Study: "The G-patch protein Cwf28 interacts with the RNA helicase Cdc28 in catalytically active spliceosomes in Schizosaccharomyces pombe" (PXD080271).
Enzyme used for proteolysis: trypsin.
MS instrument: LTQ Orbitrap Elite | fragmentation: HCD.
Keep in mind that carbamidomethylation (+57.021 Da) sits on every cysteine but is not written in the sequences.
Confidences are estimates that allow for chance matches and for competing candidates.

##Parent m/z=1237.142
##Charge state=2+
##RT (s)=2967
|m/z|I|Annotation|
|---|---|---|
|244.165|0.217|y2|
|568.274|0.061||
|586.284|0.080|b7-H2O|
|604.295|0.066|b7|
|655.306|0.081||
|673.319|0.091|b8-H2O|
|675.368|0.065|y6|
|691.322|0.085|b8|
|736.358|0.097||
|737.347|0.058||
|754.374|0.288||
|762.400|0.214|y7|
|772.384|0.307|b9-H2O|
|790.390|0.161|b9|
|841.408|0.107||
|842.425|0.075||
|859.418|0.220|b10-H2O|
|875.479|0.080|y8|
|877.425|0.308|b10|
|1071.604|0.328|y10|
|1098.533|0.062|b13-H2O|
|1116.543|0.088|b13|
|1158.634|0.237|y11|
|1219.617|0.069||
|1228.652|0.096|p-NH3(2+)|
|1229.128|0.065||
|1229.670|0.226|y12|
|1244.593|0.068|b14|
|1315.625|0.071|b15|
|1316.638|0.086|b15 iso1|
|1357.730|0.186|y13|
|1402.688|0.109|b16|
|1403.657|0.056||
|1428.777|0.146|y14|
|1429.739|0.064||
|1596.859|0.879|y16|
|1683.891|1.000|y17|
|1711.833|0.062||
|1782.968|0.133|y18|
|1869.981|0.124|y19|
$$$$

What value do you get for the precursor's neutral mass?
The expression (m/z − 1.00728) × 2 evaluates to 2472.269 Da.

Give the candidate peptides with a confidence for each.
GGISSTTSVSPAAQASPVLSTTTQPK
Probability: 99%

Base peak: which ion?
m/z 1683.891 represents y17, namely the last 17 residues (SPAAQASPVLSTTTQPK), charge 1+.

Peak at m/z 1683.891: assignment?
m/z 1683.891: y17, the last 17 residues (SPAAQASPVLSTTTQPK), charge 1+.

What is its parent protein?
Pre-mRNA-splicing factor sap114 (sap114, O13900), residues 343 to 368.

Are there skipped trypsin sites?
None were missed.